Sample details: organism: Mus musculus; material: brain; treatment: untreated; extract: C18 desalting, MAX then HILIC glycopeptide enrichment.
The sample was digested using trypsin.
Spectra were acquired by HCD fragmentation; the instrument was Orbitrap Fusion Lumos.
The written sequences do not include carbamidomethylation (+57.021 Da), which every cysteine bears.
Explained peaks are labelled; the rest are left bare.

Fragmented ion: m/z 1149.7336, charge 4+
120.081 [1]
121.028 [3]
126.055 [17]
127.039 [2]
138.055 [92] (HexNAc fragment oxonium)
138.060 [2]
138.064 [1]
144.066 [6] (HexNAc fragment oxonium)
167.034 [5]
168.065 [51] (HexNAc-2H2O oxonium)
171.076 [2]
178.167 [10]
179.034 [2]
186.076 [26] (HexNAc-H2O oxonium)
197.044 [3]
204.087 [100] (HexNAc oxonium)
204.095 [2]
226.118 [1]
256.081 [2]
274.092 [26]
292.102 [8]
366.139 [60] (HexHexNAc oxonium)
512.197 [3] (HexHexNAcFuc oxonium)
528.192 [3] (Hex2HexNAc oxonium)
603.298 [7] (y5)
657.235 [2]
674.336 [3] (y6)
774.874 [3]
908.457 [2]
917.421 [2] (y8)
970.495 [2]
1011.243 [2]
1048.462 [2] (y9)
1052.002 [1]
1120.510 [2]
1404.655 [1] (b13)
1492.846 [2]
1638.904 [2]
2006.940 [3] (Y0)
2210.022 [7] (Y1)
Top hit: AVISMLNETMNEAPEETK, glycosylated (about 2588 Da of glycan, composition uncertain), taking the precursor as the M+1 isotope peak
P(correct): 0.90
Neutral mass: 4594.905 Da